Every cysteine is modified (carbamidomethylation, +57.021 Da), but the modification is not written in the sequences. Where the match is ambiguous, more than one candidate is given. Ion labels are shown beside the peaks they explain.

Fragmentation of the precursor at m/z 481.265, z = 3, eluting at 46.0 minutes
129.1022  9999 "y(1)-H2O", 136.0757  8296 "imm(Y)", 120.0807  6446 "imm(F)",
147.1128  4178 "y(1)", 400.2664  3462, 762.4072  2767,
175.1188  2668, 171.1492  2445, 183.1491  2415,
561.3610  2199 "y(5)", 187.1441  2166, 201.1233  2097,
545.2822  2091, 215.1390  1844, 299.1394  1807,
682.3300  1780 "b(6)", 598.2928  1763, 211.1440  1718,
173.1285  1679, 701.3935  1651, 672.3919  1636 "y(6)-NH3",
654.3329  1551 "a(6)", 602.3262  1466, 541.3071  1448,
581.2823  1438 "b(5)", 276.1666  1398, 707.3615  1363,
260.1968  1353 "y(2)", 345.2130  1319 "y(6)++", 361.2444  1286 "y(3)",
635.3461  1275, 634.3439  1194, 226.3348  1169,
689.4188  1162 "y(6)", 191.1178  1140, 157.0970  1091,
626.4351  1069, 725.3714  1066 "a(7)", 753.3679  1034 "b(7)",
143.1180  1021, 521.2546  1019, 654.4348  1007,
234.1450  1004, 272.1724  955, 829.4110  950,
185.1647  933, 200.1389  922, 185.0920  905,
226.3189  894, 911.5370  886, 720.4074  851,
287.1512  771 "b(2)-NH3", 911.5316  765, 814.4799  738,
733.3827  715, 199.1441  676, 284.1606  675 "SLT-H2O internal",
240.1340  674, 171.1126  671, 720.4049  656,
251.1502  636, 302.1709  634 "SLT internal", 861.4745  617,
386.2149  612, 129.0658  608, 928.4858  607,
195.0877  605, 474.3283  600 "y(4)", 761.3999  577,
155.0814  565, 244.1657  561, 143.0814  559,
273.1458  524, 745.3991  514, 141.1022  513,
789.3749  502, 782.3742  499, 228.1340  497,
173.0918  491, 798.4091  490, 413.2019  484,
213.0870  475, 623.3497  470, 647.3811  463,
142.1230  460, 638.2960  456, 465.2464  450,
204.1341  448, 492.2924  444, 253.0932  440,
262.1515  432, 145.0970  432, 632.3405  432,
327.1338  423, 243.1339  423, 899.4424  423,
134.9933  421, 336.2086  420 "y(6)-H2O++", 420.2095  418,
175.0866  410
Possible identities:
  FRYGGTAQSLTLK (99%)
Matched intensity: 38%
Cleavages seen: 8 of 12
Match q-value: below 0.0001
Protein: AP-2 complex subunit alpha (Ap2a1, A0A8I6A4J2)
Position in protein: 884-896
Organism: Rattus norvegicus
Residues the ladder does not order: F1-G5

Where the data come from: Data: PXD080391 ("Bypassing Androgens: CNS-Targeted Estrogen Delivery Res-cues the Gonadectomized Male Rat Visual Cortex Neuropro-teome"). Origin (species): Rattus norvegicus. Conditions of this sample: strain: Brown Norway; material: visual cortex; treatment: orchiectomy. The sample was digested using trypsin. Source instrument: Orbitrap Exploris 480.